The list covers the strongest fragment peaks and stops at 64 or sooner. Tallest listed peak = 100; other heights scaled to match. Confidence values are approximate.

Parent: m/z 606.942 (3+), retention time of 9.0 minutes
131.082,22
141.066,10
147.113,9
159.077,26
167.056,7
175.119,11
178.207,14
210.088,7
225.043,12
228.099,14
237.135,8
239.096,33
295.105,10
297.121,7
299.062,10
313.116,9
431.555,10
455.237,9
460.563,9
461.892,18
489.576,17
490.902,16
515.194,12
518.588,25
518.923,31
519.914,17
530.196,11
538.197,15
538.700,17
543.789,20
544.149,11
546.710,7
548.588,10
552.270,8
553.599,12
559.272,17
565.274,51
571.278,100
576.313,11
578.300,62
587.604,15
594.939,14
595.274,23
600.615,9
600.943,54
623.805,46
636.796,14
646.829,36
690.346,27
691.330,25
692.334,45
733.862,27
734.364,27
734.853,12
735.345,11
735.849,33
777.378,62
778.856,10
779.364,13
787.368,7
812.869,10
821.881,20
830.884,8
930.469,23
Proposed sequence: unidentified

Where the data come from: organism=Homo sapiens. Experimental condition: material: cells; genotype: overexpression of Flag-tagged SETD5 and OGT; treatment: Thiamet-G (OGA inhibitor); extract: anti-FLAG immunoprecipitation, SETD5 gel band in-gel tryptic digest. enzyme=trypsin. Measured on Orbitrap Fusion Lumos (HCD).